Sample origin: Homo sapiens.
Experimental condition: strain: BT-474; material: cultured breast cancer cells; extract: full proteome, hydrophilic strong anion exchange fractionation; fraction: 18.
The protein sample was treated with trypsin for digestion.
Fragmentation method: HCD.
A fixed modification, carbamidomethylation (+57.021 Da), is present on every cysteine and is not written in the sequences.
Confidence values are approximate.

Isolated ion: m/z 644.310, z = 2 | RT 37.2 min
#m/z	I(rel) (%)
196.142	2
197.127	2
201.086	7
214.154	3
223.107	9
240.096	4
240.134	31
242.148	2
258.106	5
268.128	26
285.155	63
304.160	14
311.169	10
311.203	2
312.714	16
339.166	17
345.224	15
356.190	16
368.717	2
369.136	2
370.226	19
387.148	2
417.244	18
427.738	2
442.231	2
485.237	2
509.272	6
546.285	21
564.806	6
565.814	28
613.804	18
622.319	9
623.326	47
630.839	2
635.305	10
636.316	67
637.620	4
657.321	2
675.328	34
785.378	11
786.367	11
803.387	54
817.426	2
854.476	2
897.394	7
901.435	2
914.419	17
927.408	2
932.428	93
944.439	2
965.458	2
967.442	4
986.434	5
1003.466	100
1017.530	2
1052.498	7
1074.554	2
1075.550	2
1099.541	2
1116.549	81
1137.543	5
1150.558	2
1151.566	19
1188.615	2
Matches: {"[Carbamyl]-QLAEQEELER": "99%"}
Backbone bonds with an ion: 8 of 9 | Species: Homo sapiens | Order not shown by the fragments: E9-R10
Fragment annotation:
int. AE	201.086
int. EQ-H2O	240.096
int. EQ	258.106
b2-NH3	268.128
b2	285.155
y2	304.160
b3-NH3	339.166
b3	356.190
int. EQE-H2O	369.136
int. EQE	387.148
y3	417.244
int. LAEQ	442.231
b4	485.237
y4	546.285
prec-H2O^2	635.305
y5-H2O	657.321
y5	675.328
y6-H2O	785.378
y6-NH3	786.367
y6	803.387
y7-H2O	914.419
y7	932.428
b8-NH3	967.442
y8-NH3	986.434
y8	1003.466
y9	1116.549